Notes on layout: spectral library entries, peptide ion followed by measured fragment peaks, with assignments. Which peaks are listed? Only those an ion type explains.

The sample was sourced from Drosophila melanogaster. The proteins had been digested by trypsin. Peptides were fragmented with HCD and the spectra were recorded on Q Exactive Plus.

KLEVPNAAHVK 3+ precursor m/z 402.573
84.045	10	E-H2O immonium
84.082	56	K-NH3 immonium
86.097	100	L/I immonium
87.056	10	N immonium
102.055	7	E immonium
110.072	24	H immonium
129.103	67	y_1-H2O
130.087	15	y_1-NH3
147.113	29	y_1
246.181	21	y_2
360.196	7	y_7-NH3 2+
368.709	15	y_7 2+
371.229	6	b_3
383.241	8	y_3
396.896	5	prec-NH3 3+
454.278	12	y_4
470.298	27	b_4
525.316	14	y_5
622.331	7	y_6-NH3
639.358	10	y_6
736.411	7	y_7
Chance of being right: 0.99

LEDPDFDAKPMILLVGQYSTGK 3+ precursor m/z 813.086
199.181	10	int IL-CO
213.087	14	int DP
215.139	53	a_2
227.176	8	int IL
243.134	48	b_2
245.077	7	int ED
305.182	10	y_3
328.114	9	int DPD
342.186	8	int PMI
358.161	44	b_3
392.214	13	y_4
470.280	7	int KPMI
475.183	11	int DPDF
546.220	8	int PDFDA
555.278	14	y_5
674.316	14	int PDFDAK
683.336	11	y_6
717.310	11	b_6
740.358	100	y_7
743.372	12	b_13 2+
839.427	79	y_8
903.373	8	b_8
934.503	12	y_17 2+
952.511	40	y_9
1040.544	54	y_19 2+
1065.599	23	y_10
1098.059	32	y_20 2+
1162.573	8	y_21 2+
1372.641	7	b_12
1373.646	8	b_12 isotope
1406.773	38	y_13
Chance of being right: 0.99

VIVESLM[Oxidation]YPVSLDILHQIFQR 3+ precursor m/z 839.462
175.119	9	y_1
185.165	87	a_2
201.123	13	int SL
213.160	100	b_2
229.118	22	int VE
283.111	6	int M[Oxidation]Y-CO
298.140	7	int VES-H2O
303.178	4	y_2
311.106	5	int M[Oxidation]Y
312.228	24	b_3
316.150	12	int VES
342.203	9	int IVE
348.159	10	int SLM[Oxidation]
413.276	6	a_4
414.728	4	y_6 2+
429.236	6	int IVES
441.271	11	b_4
450.246	13	y_3
477.202	5	int ESLM[Oxidation]
510.293	7	b_5-H2O
512.270	5	int PVSLD
528.304	7	b_5
563.330	9	y_4
623.376	5	b_6-H2O
685.384	10	y_11 2+
691.390	15	y_5
768.741	6	y_19 3+
783.444	99	y_13 2+
788.421	6	b_7
818.124	4	prec-CH4SO 3+
828.448	27	y_6
864.976	71	y_14 2+
906.495	14	y_15-CH4SO 2+
938.493	54	y_15 2+
941.532	16	y_7
963.035	7	y_16-CH4SO 2+
995.036	21	y_16 2+
1006.552	13	y_17-CH4SO 2+
1029.544	5	y_17-H2O 2+
1038.552	58	y_17 2+
1054.617	11	y_8
1071.077	9	y_18-CH4SO 2+
1094.069	11	y_18-H2O 2+
1103.073	43	y_18 2+
1120.608	9	y_19-CH4SO 2+
1152.608	46	y_19 2+
1169.642	13	y_9
1282.729	7	y_10
1369.760	16	y_11
1565.881	35	y_13
1728.942	5	y_14
Chance of being right: 0.99

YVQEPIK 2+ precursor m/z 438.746
70.066	7	P immonium
72.082	33	V immonium
84.045	8	E-H2O immonium
84.082	9	K-NH3 immonium
86.097	46	L/I immonium
101.072	7	Q immonium
102.056	5	E immonium
129.103	20	y_1-H2O
130.087	9	y_1-NH3
136.076	100	Y immonium
147.113	14	y_1
183.149	3	int PI-CO
211.144	2	int PI
235.144	97	a_2
258.109	3	int QE
263.139	18	b_2
357.214	2	y_6 2+
357.250	25	y_3
391.197	3	b_3
468.282	6	y_4-H2O
486.293	6	y_4
596.340	12	y_5-H2O
597.324	20	y_5-NH3
614.351	44	y_5
713.420	17	y_6
Chance of being right: 0.99

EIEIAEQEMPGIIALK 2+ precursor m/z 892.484
129.103	18	y_1-H2O
130.087	8	y_1-NH3
147.113	17	y_1
185.128	12	int IA
199.181	9	int II-CO
201.087	10	int AE
215.139	51	a_2
225.124	28	b_2-H2O
227.176	7	int II
243.134	42	b_2
258.109	9	int EQ
260.197	11	y_2
314.171	12	int EIA
331.234	30	y_3
354.166	31	b_3-H2O
372.177	86	b_3
443.214	21	int EIAE
444.318	26	y_4
452.287	8	int PGIIA
457.266	8	a_4
458.189	8	int AEQE
467.251	22	b_4-H2O
485.261	19	b_4
538.287	11	b_5-H2O
556.299	18	b_5
565.371	7	int PGIIAL
685.341	8	b_6
711.478	100	y_7
842.518	44	y_8
924.428	7	b_8-H2O
942.442	15	b_8
971.561	43	y_9
1082.594	17	y_10-NH3
1099.621	41	y_10
1228.663	50	y_11
1282.681	6	y_12-NH3
1299.701	74	y_12
1412.786	19	y_13
1541.822	7	y_14
Chance of being right: 0.99

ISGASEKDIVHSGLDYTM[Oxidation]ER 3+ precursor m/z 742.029
173.129	29	a_2
175.119	23	y_1
201.124	33	b_2
240.134	18	b_3-H2O
258.146	16	b_3
569.299	41	b_11 2+
612.770	45	y_10 2+
612.815	23	b_12 2+
675.318	34	y_18 3+
675.652	47	y_18 3+ isotope
704.329	100	y_19 3+
715.303	30	y_5
718.849	16	y_12 2+
720.692	69	prec-CH4SO 3+
736.021	82	prec-H2O 3+
755.381	25	b_15 2+
788.380	21	b_8
830.334	29	y_6
840.406	16	y_14 2+
901.461	17	b_9
948.445	30	y_16 2+
980.470	15	y_18-CH4SO 2+
1000.441	45	y_8
1000.533	40	b_10
1012.474	48	y_18 2+
1023.477	31	y_9-CH4SO
1055.990	46	y_19 2+
1087.474	79	y_9
1224.531	20	y_10
Chance of being right: 0.99